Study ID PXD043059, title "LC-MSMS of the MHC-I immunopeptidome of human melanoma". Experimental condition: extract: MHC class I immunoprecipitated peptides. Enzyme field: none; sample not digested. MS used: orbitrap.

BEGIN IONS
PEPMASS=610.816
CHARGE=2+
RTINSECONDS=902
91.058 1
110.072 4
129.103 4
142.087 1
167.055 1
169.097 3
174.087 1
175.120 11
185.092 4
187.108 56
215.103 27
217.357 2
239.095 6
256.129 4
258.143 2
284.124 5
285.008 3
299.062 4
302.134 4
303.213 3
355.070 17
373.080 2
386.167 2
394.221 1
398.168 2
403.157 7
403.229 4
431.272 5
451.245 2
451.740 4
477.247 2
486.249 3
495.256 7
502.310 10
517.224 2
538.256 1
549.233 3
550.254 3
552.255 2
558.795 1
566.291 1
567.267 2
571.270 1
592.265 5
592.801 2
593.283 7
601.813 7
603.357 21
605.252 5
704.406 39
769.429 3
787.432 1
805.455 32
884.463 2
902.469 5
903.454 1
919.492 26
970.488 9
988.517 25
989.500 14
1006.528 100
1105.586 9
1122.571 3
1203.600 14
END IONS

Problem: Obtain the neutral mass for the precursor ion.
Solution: In daltons, 1219.617, from (m/z − 1.00728) × 2.

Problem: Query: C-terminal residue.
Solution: Arginine, written R.

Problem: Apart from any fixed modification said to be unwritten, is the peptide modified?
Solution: No reportable modification.

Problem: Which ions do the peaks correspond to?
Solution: y(1) 175.120; a(2) 187.108; b(2) 215.103; b(3)-18 284.124; b(3) 302.134; y(2) 303.213; y(7)-18^2 394.221; b(4)-18 398.168; y(7)^2 403.229; y(3) 431.272; y(8)-18^2 451.245; y(8)-17^2 451.740; y(9)-17^2 495.256; y(4) 502.310; b(5) 517.224; parent-18^2 601.813; y(5) 603.357; y(6) 704.406; y(7)-18 787.432; y(7) 805.455; y(8)-17 902.469; y(8) 919.492; y(9)-18 988.517; y(9)-17 989.500; y(9) 1006.528; y(10) 1105.586

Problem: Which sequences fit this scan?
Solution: DVSNTTTAQKR
How sure: high, 99%

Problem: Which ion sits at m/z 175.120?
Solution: The peak at m/z 175.120 is the ion y(1), which here means the last residue (R), charge 1+.

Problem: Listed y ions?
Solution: y1, y2, y3, y4, y5, y6, y7, y8, y9 and y10.

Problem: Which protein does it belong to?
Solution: Protein PML (PML, P29590), residues 467 to 477.

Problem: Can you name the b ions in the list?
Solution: b2, b3 and b5.